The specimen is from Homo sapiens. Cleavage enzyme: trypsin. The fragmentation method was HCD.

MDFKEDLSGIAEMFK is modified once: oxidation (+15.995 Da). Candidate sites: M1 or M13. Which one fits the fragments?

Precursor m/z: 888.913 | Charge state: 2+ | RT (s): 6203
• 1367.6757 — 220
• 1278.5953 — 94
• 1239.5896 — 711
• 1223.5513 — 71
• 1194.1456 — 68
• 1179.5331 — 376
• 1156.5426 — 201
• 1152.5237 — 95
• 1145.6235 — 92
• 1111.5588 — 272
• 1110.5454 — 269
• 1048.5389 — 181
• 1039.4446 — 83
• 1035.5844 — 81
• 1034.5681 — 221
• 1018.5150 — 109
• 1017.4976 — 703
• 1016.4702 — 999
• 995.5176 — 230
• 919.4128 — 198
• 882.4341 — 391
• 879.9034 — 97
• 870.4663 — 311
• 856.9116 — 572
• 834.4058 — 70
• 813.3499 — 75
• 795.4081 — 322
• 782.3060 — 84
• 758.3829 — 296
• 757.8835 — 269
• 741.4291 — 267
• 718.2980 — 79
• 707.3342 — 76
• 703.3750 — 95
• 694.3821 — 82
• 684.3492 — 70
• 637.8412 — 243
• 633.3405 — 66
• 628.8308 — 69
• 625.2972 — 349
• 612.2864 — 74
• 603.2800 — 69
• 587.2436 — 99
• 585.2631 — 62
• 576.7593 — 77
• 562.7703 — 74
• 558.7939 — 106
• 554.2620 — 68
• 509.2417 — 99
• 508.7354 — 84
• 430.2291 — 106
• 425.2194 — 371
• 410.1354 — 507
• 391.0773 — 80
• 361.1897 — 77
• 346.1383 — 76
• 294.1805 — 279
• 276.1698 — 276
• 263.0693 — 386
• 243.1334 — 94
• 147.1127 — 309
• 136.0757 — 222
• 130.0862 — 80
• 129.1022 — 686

Placement on M1 fits b3 at 410.1354, y8 at 882.4341 and y11 at 1239.5896; placement on M13 does not. With the modification at M1, the peptide reads M[Oxidation]DFKEDLSGIAEMFK.

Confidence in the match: 0.99
Identified fragments: [(129.1022, "y1-H2O"), (130.0862, "y1-NH3"), (147.1127, "y1"), (263.0693, "b2"), (276.1698, "y2-H2O"), (294.1805, "y2"), (346.1383, "b3-CH4SO"), (410.1354, "b3"), (425.2194, "y3"), (554.2620, "y4"), (576.7593, "b10++"), (603.2800, "b11-H2O++"), (612.2864, "b11++"), (625.2972, "y5"), (684.3492, "y12++"), (718.2980, "b6-CH4SO"), (757.8835, "y13++"), (758.3829, "y13++ isotope"), (782.3060, "b6"), (795.4081, "y7"), (856.9116, "precursor-CH4SO++"), (879.9034, "precursor-H2O++"), (882.4341, "y8"), (995.5176, "y9"), (1039.4446, "b9"), (1110.5454, "y10"), (1152.5237, "b10"), (1223.5513, "b11"), (1239.5896, "y11"), (1367.6757, "y12")]